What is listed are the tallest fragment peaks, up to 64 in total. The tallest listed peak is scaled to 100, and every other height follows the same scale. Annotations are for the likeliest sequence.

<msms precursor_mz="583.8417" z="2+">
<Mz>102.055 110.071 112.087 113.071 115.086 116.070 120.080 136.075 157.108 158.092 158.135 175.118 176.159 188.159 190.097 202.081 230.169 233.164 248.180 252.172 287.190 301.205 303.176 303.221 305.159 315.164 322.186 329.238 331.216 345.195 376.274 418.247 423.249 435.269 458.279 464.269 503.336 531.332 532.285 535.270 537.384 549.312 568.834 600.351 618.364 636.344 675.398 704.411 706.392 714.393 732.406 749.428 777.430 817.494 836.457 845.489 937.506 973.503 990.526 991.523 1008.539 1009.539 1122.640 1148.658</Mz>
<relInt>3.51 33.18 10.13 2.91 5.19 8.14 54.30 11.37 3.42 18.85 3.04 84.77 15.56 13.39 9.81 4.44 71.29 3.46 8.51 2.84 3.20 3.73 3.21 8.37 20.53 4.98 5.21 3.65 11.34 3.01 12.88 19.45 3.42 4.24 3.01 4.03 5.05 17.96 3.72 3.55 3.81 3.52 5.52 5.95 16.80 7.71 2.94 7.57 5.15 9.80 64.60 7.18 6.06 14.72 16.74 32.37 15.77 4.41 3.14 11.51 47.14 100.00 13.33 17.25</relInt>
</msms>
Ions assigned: y1 (175.118), y2 (322.186), y3 (435.269), y4 (549.312), y5 (636.344), y6 (749.428), y7 (836.457), b1 (331.216), b2 (418.247), b3 (531.332), b4 (618.364), b5 (732.406), b6 (845.489), y1-18 (157.108), y1-17 (158.092), y2-17 (305.159), y4-17 (532.285), b4-18 (600.351), b5-18 (714.393), a1 (303.221), a3 (503.336), a5 (704.411), a6 (817.494), internal SN (202.081), internal ISN (315.164), imm R-17 (112.087), imm F (120.080), cleaved tag (230.169)
Match: [TMT6plex]-TSISNLFR - 99%
Mods: a TMT 6/10/11-plex tag on the N-terminus
Chemical formula: C49[13C]4H88N13[15N]O15
Calculated mass: 1165.6658 Da
Mass error: +2.6 ppm
Intensity explained: 57%
Backbone bonds with an ion: 7 of 7
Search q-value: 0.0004
Species: Nematostella vectensis
Observed mass: 1165.669 Da
Order not shown by the fragments: none

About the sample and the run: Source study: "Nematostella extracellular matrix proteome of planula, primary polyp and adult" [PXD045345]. The sample derives from Nematostella vectensis. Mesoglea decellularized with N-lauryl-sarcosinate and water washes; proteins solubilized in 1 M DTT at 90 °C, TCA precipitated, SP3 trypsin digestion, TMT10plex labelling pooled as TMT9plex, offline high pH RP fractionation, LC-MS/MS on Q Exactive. The sample: material: decellularized mesoglea (extracellular matrix). Proteins were proteolysed with trypsin. What were the spectra measured on? Q Exactive.